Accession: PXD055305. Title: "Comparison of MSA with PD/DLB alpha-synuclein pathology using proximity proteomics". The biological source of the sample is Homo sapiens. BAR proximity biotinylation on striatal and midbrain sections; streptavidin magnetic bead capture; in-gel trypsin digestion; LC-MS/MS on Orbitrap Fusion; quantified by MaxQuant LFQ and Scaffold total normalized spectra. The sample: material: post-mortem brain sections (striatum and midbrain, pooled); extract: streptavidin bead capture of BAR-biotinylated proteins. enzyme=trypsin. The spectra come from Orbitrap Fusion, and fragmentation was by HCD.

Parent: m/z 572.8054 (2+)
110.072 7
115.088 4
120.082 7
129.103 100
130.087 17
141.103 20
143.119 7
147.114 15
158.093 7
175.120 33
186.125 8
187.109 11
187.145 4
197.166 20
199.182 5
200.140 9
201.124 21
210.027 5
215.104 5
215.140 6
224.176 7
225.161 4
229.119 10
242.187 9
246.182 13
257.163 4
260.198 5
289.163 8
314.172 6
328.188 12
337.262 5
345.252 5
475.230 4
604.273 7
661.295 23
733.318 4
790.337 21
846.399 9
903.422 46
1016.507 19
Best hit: KLLEGEE(cam)NR 0.70 or KLLEGE(cam)ENR 0.05
Localization is not certain.
Precursor neutral mass: 1143.596 Da
Annotated peaks (best match):
ion	m/z
y(1)-NH3	158.093
y(1)	175.120
b(2)-H2O	224.176
b(2)-NH3	225.161
b(2)	242.187
y(2)	289.163
b(3)-H2O	337.262
y(3)	475.230
y(4)	604.273
y(5)	661.295
y(6)	790.337
y(7)	903.422
y(8)	1016.507